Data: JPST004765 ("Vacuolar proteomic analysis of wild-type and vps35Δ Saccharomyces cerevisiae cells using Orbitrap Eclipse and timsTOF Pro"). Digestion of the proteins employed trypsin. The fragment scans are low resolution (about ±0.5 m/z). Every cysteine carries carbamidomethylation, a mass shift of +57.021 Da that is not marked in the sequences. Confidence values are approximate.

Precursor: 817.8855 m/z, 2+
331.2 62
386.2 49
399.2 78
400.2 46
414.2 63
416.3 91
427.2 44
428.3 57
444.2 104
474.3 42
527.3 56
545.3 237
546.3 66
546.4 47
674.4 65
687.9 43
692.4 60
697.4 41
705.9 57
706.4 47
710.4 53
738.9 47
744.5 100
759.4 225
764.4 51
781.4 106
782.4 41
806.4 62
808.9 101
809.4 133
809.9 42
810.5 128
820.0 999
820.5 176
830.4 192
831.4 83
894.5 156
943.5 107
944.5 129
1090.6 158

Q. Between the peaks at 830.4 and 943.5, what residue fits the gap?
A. The observed gap, 113.1, agrees with the residue mass of leucine or isoleucine (L/I), 113.1.

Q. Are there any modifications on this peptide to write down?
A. No reportable modification.

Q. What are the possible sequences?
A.
- ASGDLTFLASDSGEHK	high

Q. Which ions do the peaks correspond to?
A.
759.4 y7
830.4 y8
943.5 y9
1090.6 y10
710.4 y13^2
738.9 y14^2
331.2 b4
444.2 b5
545.3 b6
692.4 b7
427.2 b5-17
527.3 b6-18
674.4 b7-18
416.3 a5
808.9 precursor-18^2
546.3 b6 13C
831.4 y8 13C

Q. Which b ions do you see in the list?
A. b4, b5, b6 and b7.